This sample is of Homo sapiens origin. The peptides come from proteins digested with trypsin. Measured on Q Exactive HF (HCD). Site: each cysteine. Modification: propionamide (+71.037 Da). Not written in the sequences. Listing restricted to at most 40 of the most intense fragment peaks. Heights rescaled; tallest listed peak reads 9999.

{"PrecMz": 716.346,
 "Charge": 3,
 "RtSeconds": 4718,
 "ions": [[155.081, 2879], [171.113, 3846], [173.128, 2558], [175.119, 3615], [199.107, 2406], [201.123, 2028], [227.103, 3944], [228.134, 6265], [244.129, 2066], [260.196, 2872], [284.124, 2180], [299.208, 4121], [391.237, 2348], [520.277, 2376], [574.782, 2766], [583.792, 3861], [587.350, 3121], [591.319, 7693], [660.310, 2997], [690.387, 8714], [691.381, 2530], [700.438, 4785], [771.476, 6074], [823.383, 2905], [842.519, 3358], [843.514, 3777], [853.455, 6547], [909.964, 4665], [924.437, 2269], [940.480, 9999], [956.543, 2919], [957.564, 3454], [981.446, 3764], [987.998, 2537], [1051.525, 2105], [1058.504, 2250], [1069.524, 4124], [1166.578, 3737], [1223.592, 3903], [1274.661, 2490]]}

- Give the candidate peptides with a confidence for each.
  VKDSTEYTGPESYVAEMIK
Probability correct: 99%

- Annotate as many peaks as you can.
  155.081: int. GP, 171.113: int. VA, 199.107: int. PE-CO, 227.103: int. PE, 244.129: int. KD, 260.196: y2, 284.124: int. GPE, 391.237: y3, 520.277: y4, 574.782: y10-H2O^2, 583.792: y10^2, 591.319: y5, 660.310: b6, 690.387: y6, 823.383: b7, 853.455: y7, 924.437: b8, 940.480: y8, 981.446: b9, 1051.525: y9-H2O, 1069.524: y9, 1166.578: y10, 1223.592: y11

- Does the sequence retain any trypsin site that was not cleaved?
  n = 1; after K2.

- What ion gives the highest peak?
  m/z: 940.480 | Ion: y8 | Description: the last 8 residues (SYVAEMIK), charge 1+

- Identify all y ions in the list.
  y2, y3, y4, y5, y6, y7, y8, y9, y10 and y11.

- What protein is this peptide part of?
  Inositol 1,4,5-trisphosphate-gated calcium channel ITPR1 (ITPR1, Q14643), residues 2658 to 2676.